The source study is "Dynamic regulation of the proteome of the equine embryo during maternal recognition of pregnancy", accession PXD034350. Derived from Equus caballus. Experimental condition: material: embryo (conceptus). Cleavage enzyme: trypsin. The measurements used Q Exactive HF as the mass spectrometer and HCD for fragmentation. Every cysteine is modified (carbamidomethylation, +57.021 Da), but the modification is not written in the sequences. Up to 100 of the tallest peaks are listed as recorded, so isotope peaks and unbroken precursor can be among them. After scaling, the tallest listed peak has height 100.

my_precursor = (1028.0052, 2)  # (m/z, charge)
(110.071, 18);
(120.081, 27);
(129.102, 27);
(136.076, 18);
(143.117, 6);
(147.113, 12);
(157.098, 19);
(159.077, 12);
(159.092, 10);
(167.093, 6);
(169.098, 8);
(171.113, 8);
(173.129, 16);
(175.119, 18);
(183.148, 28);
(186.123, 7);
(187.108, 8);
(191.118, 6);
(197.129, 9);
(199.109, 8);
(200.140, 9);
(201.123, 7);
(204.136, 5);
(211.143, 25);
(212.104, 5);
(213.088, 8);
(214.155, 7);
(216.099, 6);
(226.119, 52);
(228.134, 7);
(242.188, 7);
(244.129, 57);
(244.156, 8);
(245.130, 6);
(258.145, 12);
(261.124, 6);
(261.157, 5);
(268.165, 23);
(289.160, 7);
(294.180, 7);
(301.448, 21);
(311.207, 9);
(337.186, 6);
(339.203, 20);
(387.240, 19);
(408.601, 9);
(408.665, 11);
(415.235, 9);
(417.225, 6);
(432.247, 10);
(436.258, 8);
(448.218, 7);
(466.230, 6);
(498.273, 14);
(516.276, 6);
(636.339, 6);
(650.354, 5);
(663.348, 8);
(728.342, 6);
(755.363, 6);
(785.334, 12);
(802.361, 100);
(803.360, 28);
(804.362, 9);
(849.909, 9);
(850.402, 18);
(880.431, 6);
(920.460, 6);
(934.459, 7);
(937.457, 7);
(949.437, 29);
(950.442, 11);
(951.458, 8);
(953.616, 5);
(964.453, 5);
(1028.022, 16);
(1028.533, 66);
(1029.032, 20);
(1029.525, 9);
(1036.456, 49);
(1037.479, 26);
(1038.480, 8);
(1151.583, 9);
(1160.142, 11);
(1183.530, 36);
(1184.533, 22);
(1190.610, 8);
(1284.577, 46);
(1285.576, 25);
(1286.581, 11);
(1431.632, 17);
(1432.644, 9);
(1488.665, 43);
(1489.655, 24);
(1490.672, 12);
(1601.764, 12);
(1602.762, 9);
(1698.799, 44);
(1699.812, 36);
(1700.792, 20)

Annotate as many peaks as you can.
y1 175.119, y2 289.160, y3 417.225, y6 802.361, y7 949.437, y8 1036.456, y9 1183.530, y10 1284.577, y11 1431.632, y12 1488.665, y13 1601.764, y14 1698.799, y14^2+ 849.909, b2 157.098, b3 244.129, y6-NH3 785.334, b3-H2O 226.119, b4-H2O 339.203, b5-H2O 436.258, a2 129.102, LG-CO internal 143.117, VS-H2O internal 169.098, LG internal 171.113, SL-CO internal 173.129, LP-CO internal 183.148, VS internal 187.108, SL internal 201.123, LP internal 211.143, FP internal 245.130, PLG internal 268.165, PLGF internal 415.235, PLGFTF internal 663.348, F immonium 120.081, y6 isotope 803.360, y6 2nd isotope 804.362, y7 isotope 950.442, y9 isotope 1184.533, y10 isotope 1285.576, y10 2nd isotope 1286.581, y11 isotope 1432.644, y13 isotope 1602.762, y14 isotope 1699.812

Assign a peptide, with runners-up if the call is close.
GVSLPLGFTFSFPCQQNR
Match probability: 99%

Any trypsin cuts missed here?
Missed cleavages: none.

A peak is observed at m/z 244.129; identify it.
Identity of m/z 244.129: b3 - the first 3 residues (GVS), charge 1+.

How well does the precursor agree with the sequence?
m/z calculated: 1028.0095. Resulting error: -4.2 ppm.